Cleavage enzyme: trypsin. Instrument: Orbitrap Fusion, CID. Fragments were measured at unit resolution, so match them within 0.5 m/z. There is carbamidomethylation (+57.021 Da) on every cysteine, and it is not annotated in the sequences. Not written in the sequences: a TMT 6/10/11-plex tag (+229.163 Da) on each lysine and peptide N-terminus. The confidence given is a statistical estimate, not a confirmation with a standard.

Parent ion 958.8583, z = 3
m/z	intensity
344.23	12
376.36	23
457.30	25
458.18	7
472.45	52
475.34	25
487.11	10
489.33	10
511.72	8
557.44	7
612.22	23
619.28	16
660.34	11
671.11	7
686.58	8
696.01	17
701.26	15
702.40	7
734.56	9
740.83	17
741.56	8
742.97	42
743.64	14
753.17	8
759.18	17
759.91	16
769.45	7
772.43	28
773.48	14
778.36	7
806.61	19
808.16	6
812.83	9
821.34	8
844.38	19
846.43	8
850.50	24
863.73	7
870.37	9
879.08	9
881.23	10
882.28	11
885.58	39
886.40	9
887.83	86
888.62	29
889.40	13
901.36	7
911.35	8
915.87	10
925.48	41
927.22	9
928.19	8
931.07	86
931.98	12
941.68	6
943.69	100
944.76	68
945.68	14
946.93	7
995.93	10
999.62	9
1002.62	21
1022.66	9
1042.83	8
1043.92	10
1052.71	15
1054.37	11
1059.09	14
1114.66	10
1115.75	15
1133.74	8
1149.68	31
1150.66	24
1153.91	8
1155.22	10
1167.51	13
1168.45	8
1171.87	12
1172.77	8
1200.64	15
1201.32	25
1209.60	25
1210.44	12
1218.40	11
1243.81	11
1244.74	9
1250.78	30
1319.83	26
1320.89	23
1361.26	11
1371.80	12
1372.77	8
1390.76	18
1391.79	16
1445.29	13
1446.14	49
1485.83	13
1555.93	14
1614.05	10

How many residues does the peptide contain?
It contains 21 residues.

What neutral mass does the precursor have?
2873.553 Da = 3 × (m/z − 1.00728).

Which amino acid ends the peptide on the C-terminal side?
K, that is, lysine.

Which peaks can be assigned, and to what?
376.36 y1 +K | 475.34 y2 +V | 1002.62 y6 | 1149.68 y7 +F | 1319.83 y9 +GL | 1390.76 y10 +A | 696.01 y10++ | 881.23 y13++ +EQL | 1209.60 y19++ | 344.23 b1 +N | 457.30 b2 +L | 772.43 b5 +PFA | 885.58 b6 +L | 999.62 b7 +N | 1114.66 b8 +D | 1243.81 b9 +E | 1371.80 b10 +Q | 686.58 b10++ | 742.97 b11++ +L | 1555.93 b12 +A | 778.36 b12++ | 863.73 b14++ +GL | 769.45 b12-H2O++ | 1200.64 b19++ or y19-H2O++ | 458.18 b2 isotope | 773.48 b5 isotope | 886.40 b6 isotope | 1150.66 y7 isotope | 1320.89 y9 isotope | 1372.77 b10 isotope | 1391.79 y10 isotope

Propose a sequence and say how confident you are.
NLPFALNDEQLAGLFNEFHVK
Confidence: 99%

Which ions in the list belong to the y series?
y1, y2, y6, y7, y9, y10, y13 and y19.

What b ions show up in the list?
b1, b2, b5, b6, b7, b8, b9, b10, b11, b12 and b14.

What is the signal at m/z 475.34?
The peak at m/z 475.34 belongs to y2, i.e. the last 2 residues (VK), charge 1+.

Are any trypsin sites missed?
There are none.